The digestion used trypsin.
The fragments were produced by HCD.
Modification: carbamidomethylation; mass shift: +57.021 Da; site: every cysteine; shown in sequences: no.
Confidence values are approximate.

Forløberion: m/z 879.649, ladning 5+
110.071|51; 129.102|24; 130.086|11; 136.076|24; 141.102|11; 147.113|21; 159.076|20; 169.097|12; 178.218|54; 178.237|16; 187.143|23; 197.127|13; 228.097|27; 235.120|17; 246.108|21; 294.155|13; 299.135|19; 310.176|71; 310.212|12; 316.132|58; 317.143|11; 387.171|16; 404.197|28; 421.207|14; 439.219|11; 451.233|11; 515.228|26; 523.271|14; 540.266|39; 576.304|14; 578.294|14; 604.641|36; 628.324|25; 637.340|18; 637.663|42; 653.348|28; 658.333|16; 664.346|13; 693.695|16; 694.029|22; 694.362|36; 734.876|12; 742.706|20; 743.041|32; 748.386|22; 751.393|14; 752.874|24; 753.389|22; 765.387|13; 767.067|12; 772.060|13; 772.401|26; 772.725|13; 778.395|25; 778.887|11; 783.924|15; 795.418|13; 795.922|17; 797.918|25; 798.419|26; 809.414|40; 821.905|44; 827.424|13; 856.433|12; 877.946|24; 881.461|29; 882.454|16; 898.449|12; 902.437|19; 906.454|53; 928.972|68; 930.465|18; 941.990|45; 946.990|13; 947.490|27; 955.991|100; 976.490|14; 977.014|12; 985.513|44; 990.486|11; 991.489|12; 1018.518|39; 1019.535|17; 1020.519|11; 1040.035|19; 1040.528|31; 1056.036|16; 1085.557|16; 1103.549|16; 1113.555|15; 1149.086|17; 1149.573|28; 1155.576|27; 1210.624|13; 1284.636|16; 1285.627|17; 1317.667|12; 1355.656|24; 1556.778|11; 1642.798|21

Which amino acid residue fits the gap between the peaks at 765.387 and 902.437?
Delta = 137.050; match: histidine (H) (residue mass 137.059).

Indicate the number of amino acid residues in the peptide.
40 residues long.

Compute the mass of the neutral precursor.
The calculation (m/z − 1.00728) × 5 returns 4393.209 Da.

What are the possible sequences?
- TGSAPHLTHHTLHNIHGVPAM(ox)AQLTLSSLAEHHEVLTEYK, probability 0.99

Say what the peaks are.
110.071 (immonium H), 129.102 (y1-H2O), 130.086 (y1-NH3), 136.076 (immonium Y), 141.102 (int(AP-CO)), 147.113 (y1), 159.076 (b2), 169.097 (int(AP)), 197.127 (int(VP)), 228.097 (b3-H2O), 235.120 (int(PH)), 246.108 (b3), 294.155 (int(HGV)), 299.135 (b4-H2O), 310.176 (y2), 316.132 (int(PAM(ox))), 317.143 (b4), 387.171 (int(PAM(ox)A)), 421.207 (y3-H2O), 439.219 (y3), 451.233 (int(LAEH)), 515.228 (int(PAM(ox)AQ)), 540.266 (y4), 578.294 (y9++), 604.641 (b17+++), 637.663 (b18+++), 653.348 (y5), 664.346 (b7), 693.695 (b20+++), 694.029 (b20+++ isotope), 694.362 (b20+++ 2nd isotope), 734.876 (y12++), 742.706 (b21+++), 743.041 (b21+++ isotope), 752.874 (b14++), 765.387 (b8), 772.725 (y20+++), 778.395 (y13++), 809.414 (b15++), 821.905 (y14++), 877.946 (b16++), 881.461 (y7), 902.437 (b9), 906.454 (b17++), 928.972 (y16++), 946.990 (b18-H2O++), 947.490 (b18-H2O++ isotope), 955.991 (b18++), 985.513 (y17++), 1018.518 (y8), 1040.035 (b20++), 1040.528 (y18-H2O++), 1085.557 (y29+++), 1113.555 (b21++), 1149.573 (y20-H2O++), 1155.576 (y9), 1210.624 (y32+++), 1355.656 (y11), 1642.798 (y14)

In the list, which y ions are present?
y1, y2, y3, y4, y5, y7, y8, y9, y11, y12, y13, y14, y16, y17, y20, y29 and y32.

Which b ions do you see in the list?
b2, b3, b4, b7, b8, b9, b14, b15, b16, b17, b18, b20 and b21.

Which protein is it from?
Queuine tRNA-ribosyltransferase accessory subunit 2 (QTRT2, Q9H974, Homo sapiens), residues 39 to 78.